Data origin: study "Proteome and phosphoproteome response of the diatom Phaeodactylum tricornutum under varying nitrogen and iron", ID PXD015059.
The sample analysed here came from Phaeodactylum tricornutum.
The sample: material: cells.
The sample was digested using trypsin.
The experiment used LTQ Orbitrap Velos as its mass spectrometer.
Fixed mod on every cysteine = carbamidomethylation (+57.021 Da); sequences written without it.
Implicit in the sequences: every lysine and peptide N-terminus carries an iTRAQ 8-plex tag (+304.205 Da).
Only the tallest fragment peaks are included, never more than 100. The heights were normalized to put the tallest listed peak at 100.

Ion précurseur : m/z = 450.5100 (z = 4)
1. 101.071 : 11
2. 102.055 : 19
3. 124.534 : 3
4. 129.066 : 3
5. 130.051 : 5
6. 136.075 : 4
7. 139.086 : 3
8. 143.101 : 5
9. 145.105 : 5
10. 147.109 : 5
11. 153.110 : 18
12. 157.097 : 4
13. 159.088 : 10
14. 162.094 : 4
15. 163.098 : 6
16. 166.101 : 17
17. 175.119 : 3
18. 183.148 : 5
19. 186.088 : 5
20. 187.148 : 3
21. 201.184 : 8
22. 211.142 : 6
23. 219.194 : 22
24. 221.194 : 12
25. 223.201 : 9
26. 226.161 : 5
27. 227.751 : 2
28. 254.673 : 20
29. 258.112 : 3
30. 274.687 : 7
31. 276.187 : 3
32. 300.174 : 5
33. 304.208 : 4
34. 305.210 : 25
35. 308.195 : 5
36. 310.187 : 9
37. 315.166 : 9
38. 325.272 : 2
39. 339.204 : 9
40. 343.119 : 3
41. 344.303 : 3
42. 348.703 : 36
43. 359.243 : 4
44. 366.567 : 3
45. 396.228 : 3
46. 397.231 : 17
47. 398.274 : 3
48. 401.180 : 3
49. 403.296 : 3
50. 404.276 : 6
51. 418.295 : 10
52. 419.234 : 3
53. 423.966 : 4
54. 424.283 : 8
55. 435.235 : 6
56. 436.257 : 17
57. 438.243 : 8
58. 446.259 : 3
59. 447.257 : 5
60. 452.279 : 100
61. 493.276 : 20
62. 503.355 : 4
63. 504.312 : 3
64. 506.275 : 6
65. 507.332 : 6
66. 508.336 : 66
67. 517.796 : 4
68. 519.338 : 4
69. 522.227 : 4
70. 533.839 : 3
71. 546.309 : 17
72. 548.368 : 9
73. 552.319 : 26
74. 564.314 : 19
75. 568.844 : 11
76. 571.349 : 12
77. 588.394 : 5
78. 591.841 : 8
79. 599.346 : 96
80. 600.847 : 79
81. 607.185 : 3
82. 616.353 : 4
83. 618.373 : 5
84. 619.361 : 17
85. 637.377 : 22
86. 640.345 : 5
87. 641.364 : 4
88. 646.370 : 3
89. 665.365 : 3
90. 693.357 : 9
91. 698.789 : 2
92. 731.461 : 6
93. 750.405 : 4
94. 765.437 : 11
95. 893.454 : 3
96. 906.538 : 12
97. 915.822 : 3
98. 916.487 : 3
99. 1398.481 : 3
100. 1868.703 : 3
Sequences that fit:
1. FFPPLQGAEGK | 99%
Mods: only the fixed ones | Molecular formula: C71[13C]14H131N19[15N]2O21 | Precursor error: -7.2 ppm | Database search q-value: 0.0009 | Precursor neutral mass: 1798.011 Da
Ion assignments: y1^2 226.161 | y2 508.336 | y2^2 254.673 | y3 637.377 | y5 765.437 | y6^2 447.257 | y8^2 552.319 | y9^2 600.847 | b1 452.279 | b2 599.346 | b5 906.538 | y3-H2O 619.361 | y3-H2O^2 310.187 | y6-H2O^2 438.243 | y9-H2O^2 591.841 | y10-H2O^2 665.365 | a1 424.283 | a2 571.349 | p-NH3^4 446.259 | internal-GA 129.066 | internal-PL-CO 183.148 | internal-QG 186.088 | internal-PL 211.142 | internal-PPL 308.195 | internal-PLQ 339.204 | internal-PPLQG 493.276 | internal-PPLQGA 564.314 | Q immonium 101.071 | E immonium 102.055 | whole tag 305.210